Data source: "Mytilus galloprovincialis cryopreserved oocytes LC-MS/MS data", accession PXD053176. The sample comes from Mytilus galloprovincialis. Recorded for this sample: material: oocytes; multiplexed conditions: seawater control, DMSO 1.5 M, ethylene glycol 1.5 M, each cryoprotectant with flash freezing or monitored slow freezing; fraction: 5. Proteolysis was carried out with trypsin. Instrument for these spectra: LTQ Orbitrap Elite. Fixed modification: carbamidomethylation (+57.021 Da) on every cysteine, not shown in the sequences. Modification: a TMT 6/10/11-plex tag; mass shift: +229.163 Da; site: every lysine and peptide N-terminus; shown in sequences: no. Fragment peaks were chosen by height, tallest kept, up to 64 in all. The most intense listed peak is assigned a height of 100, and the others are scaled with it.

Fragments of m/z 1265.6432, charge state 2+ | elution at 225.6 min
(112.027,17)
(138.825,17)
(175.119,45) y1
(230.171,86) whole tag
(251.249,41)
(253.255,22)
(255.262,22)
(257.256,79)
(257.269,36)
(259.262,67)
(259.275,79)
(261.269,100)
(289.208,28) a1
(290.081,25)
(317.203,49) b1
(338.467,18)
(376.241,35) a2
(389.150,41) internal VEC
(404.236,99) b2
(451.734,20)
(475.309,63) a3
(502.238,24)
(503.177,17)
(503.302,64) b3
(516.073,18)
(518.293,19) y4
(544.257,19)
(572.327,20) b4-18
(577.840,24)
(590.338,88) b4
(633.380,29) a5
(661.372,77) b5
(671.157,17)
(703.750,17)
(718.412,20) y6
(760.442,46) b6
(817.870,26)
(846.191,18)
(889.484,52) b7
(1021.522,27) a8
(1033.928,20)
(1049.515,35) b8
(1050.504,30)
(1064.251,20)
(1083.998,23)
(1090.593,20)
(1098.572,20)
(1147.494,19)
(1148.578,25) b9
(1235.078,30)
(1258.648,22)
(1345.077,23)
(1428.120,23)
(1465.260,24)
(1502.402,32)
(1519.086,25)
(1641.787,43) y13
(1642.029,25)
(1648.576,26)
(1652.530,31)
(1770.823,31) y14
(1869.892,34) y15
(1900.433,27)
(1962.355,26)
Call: SSVSAVECVLCEYVLSTLER [very strong, 99%]
Modified residues: only the fixed ones
Monoisotopic mass: 2529.2658 Da
Error: +2.4 ppm
Intensity explained: 47%
Bonds covered: 12 of 19
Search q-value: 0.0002